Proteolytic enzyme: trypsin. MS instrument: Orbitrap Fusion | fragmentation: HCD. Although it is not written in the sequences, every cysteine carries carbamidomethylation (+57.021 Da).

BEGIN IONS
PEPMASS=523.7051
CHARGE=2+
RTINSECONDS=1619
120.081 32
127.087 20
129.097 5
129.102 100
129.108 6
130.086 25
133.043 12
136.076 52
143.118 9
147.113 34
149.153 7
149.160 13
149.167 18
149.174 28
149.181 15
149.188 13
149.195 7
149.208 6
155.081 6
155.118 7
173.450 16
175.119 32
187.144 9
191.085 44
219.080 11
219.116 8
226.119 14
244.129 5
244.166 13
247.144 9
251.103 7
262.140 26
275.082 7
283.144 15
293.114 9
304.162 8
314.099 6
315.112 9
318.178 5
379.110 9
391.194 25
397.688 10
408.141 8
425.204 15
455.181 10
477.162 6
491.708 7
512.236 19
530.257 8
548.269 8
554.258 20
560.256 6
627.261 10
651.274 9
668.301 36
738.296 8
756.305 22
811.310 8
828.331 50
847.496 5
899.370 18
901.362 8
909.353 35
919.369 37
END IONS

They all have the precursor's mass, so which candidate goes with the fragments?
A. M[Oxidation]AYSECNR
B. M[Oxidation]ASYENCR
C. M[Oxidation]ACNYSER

C
Matched b and y ion counts: 4 for A, 4 for B and 9 for C.

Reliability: 0.99
Fragment assignments:
- y1 +R, 175.119
- y2 +E, 304.162
- y3 +S, 391.194
- y4 +Y, 554.258
- y5 +N, 668.301
- y6 +C, 828.331
- y7 +A, 899.370
- b2 +M[Oxidation]A, 219.080
- b3 +C, 379.110
- y5-NH3, 651.274
- y6-NH3, 811.310
- b2-CH4SO, 155.081
- b3-CH4SO, 315.112
- a2, 191.085
- precursor-CH4SO++, 491.708
- imm. C(cam), 133.043
- imm. Y, 136.076
Likely interfering peptide: KYEDSYDK (2+), giving y1 147.113, y2 262.140, y3 425.204, y4 512.236, y5 627.261, y6 756.305, b7 901.362, y7 919.369